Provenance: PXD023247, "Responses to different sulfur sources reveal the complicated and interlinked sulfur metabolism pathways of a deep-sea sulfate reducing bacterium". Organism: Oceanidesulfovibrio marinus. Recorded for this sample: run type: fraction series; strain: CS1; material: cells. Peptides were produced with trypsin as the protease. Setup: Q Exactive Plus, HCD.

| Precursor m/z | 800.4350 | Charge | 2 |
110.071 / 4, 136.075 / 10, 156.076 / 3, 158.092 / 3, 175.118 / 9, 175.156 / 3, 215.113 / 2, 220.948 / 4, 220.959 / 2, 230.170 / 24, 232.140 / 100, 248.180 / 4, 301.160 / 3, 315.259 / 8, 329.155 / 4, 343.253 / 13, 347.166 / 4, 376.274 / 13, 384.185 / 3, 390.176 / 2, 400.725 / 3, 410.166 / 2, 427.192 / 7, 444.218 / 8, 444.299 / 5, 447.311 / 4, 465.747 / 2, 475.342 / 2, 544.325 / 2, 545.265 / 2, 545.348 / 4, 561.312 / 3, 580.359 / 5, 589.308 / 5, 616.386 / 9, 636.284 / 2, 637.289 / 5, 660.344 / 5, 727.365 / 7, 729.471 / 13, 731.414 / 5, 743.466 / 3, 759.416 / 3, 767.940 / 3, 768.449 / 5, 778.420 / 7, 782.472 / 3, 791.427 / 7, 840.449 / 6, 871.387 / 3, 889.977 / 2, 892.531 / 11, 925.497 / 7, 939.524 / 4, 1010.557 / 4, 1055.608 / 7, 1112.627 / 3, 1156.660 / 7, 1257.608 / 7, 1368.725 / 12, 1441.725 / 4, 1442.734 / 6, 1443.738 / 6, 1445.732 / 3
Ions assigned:
  175.118 y1 +R
  232.140 y2 +G
  347.166 y3 +N[Deamidated]
  444.218 y4 +P
  545.265 y5 +T
  871.387 y7 +YY
  1257.608 y11
  343.253 b1 +[TMT6plex]-L
  444.299 b2 +T
  545.348 b3 +T
  616.386 b4 +A
  729.471 b5 +L
  892.531 b6 +Y
  1368.725 b10
  158.092 y1-NH3
  215.113 y2-NH3
  329.155 y3-H2O
  427.192 y4-NH3
  315.259 a1
  791.427 prec-H2O²⁺
  136.075 imm Y
  230.170 tag ion
Best match: [TMT6plex]-LTTALYYTPN[Deamidated]GR (secure)
Molecular formula: C70[13C]4H115N16[15N]O22
Monoisotopic mass: 1598.8507 Da
Intensity explained: 60%
Cleavages seen: 11 of 11
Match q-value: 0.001
Measured neutral mass: 1598.855 Da
Residues the ladder does not order: none